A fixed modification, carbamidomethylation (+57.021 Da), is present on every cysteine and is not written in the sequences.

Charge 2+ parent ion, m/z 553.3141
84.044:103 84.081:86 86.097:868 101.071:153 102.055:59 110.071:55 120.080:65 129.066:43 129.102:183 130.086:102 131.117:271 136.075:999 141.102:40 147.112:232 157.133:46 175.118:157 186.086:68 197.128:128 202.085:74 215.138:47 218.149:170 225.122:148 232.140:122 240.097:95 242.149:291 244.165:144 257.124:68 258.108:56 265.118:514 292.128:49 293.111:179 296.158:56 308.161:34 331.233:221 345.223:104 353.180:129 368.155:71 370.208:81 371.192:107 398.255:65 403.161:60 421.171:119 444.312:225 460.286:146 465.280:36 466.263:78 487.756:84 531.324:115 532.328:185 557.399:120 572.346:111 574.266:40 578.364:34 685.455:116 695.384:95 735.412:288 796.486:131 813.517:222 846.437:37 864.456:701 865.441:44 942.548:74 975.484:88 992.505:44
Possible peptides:
1. YEQQIILAK | very strong, 99%
Mass error: -3.9 ppm | Matched intensity: 57% | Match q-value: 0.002 | Protein: PCI domain-containing protein (SMACR_04308, A0A8S9A2G9) | Position in protein: 249-257 | Termini: one end was not made by the enzyme
Annotated peaks:
84.044 103 E-18 immonium
84.081 86 K-17 immonium
86.097 868 L/I immonium
101.071 153 Q immonium
102.055 59 E immonium
110.071 55 ?
120.080 65 ?
129.066 43 ?
129.102 183 y1-18
130.086 102 y1-17
131.117 271 ?
136.075 999 Y immonium
141.102 40 ?
147.112 232 y1
157.133 46 ?
175.118 157 ?
186.086 68 ?
197.128 128 ?
202.085 74 ?
215.138 47 ?
218.149 170 y2
225.122 148 ?
232.140 122 ?
240.097 95 internal EQ-18
242.149 291 internal QI
244.165 144 ?
257.124 68 internal QQ
258.108 56 internal EQ
265.118 514 a2
292.128 49 ?
293.111 179 b2
296.158 56 ?
308.161 34 ?
331.233 221 y3
345.223 104 ?
353.180 129 ?
368.155 71 ?
370.208 81 internal QQI
371.192 107 ?
398.255 65 ?
403.161 60 b3-18
421.171 119 b3
444.312 225 y4
460.286 146 ?
465.280 36 ?
466.263 78 ?
487.756 84 ?
531.324 115 ?
532.328 185 ?
557.399 120 y5
572.346 111 ?
574.266 40 ?
578.364 34 ?
685.455 116 y6
695.384 95 ?
735.412 288 ?
796.486 131 y7-17
813.517 222 y7
846.437 37 ?
864.456 701 ?
865.441 44 ?
942.548 74 y8
975.484 88 ?
992.505 44 ?

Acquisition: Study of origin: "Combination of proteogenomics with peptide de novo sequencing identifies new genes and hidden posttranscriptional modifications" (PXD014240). Taxonomy: Sordaria macrospora. Experimental condition: strain: R19027 (wild type); genotype: wild type; genome: PRJNA391581; material: mycelium; time: 7 days; medium: BMM liquid medium; method: trypsin digestion, pH 8. The digest was prepared with trypsin.